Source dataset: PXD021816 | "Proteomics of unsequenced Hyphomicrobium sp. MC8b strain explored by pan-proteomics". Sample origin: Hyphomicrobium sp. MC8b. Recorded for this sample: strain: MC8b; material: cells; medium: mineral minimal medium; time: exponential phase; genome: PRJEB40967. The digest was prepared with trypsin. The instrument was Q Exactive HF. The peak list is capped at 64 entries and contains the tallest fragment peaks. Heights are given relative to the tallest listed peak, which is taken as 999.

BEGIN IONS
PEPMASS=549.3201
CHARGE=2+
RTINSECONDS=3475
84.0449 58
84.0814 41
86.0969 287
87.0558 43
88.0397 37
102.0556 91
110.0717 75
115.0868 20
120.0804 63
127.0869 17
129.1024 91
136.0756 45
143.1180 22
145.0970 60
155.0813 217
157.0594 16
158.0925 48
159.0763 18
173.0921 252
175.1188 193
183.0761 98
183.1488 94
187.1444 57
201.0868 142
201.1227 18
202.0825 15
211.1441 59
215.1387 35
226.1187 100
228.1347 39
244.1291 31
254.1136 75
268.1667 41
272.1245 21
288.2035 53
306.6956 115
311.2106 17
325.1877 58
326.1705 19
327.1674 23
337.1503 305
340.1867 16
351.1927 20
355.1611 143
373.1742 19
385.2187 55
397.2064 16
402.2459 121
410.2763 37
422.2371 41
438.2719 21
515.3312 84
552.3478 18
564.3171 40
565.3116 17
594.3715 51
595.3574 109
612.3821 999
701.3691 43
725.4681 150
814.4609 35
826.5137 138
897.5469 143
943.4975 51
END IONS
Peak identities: 175.1188 is y1+ +R; 288.2035 is y2+ +L; 402.2459 is y4+ +GG; 515.3312 is y5+ +L; 612.3821 is y6+ +P; 306.6956 is y6++; 725.4681 is y7+ +L; 826.5137 is y8+ +T; 897.5469 is y9+ +A; 201.0868 is b2+ +EA; 272.1245 is b3+ +A; 373.1742 is b4+ +T; 158.0925 is y1-NH3+; 385.2187 is y4-NH3+; 595.3574 is y6-NH3+; 183.0761 is b2-H2O+; 254.1136 is b3-H2O+; 355.1611 is b4-H2O+; 102.0556 is a1+; 173.0921 is a2+; 244.1291 is a3+; 183.1488 is int. LP-CO; 187.1444 is int. TL-CO; 211.1441 is int. LP; 215.1387 is int. TL; 228.1347 is int. LGG; 268.1667 is int. PLG; 325.1877 is int. PLGG; 438.2719 is int. PLGGL; 84.0449 is imm(E-H2O); 86.0969 is imm(L/I)
Peptide call: EAATLPLGGLR
Assignment confidence: 99%
PTMs: none; Calculated monoisotopic mass: 1096.6241 Da; Explained intensity: 70%; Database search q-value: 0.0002; Source protein: Exopolyphosphatase / guanosine-5'-triphosphate,3'-diphosphate pyrophosphatase (SAMN04488557_2819, A0A1I7NQD6); Observed mass: 1096.626 Da